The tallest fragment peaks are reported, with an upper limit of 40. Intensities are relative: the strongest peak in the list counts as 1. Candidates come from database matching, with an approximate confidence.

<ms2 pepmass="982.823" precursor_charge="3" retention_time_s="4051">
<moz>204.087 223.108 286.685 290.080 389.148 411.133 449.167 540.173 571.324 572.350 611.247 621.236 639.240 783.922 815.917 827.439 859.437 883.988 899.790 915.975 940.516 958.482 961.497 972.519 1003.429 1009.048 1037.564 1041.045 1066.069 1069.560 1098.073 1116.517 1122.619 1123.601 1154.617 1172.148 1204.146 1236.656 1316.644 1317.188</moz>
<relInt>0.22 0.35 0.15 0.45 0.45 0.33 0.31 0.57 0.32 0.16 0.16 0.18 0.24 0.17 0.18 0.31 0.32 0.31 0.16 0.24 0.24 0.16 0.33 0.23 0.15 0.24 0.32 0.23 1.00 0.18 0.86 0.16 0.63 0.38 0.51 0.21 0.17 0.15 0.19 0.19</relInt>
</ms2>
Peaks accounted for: y5^2+ 286.685 | y16^2+ 815.917 | y17^2+ 859.437 | y18^2+ 915.975 | y19^2+ 972.519 | y20^2+ 1041.045 | y21^2+ 1069.560 | y22^2+ 1098.073 | y23^2+ 1154.617 | y24^2+ 1204.146 | b3 411.133 | b4 540.173 | b5 639.240 | b9 1003.429 | b10 1116.517 | b12 1316.644 | y16-64^2+ 783.922 | y17-64^2+ 827.439 | y19-64^2+ 940.516 | y20-64^2+ 1009.048 | y21-64^2+ 1037.564 | y22-64^2+ 1066.069 | y23-64^2+ 1122.619 | y24-64^2+ 1172.148 | b5-18 621.236 | a2 223.108 | a5 611.247 | internal C[+57.0215]E 290.080 | internal C[+57.0215]EV 389.148
Best hit: SYC[+57.0215]EVLGGHLLSPVSQSM[+15.9949]AAAAEGALRR
Match confidence: 0.90
Runners-up: none in contention
Intensity explained: 78%
Observed mass: 2945.447 Da

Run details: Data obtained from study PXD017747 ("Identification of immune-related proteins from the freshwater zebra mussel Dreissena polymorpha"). Source species: Dreissena polymorpha. enzyme=trypsin. Source instrument: Q Exactive HF.